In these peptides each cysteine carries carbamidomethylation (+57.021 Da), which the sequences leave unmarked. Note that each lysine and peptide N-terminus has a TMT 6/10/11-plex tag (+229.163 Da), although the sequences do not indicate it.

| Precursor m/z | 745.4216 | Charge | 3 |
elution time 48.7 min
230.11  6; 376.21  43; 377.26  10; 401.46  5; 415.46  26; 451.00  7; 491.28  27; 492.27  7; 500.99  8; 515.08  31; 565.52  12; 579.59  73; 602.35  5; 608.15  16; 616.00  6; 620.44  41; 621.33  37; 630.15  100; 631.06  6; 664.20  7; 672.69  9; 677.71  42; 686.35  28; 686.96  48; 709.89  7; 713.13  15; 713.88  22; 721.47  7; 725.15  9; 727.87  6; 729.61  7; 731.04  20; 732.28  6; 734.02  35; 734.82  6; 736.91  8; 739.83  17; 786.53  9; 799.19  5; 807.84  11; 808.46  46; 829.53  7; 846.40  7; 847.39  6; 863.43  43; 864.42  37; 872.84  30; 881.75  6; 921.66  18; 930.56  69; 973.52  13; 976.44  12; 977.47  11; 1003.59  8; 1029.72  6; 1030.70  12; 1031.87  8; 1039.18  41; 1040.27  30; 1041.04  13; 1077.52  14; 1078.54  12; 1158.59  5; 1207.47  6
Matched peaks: [(376.21, "y1"), (491.28, "y2"), (620.44, "y3"), (863.43, "y5"), (976.44, "y6"), (1077.52, "y7"), (829.53, "b3"), (415.46, "b3^2"), (451.00, "b4^2"), (515.08, "b5^2"), (579.59, "b6^2"), (630.15, "b7^2"), (686.35, "b8^2"), (808.46, "b10^2"), (872.84, "b11^2"), (602.35, "y3-H2O"), (846.40, "y5-NH3"), (739.83, "parent-H2O^3"), (377.26, "y1 M+1"), (492.27, "y2 M+1"), (1078.54, "y7 M+1")]
Plausible peptides:
- KLEAQETLNEEDK | 0.99
Formula: C88[13C]12H167N20[15N]3O33; Intensity explained: 47%; Bonds covered: 9 of 12

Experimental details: Species of origin: Homo sapiens. Sample details: run type: fraction series; strain: Jurkat; material: cells; health: T-cell acute lymphoblastic leukemia cell line; time: 4 hours; tmt channels: vehicle (DMSO) x3, ALV1 1 µM, ALV2 1 µM; fraction: 1. Digest: trypsin. Peptides were fragmented with CID and the spectra were recorded on Orbitrap Fusion Lumos. Fragment m/z values are accurate only to about 0.5.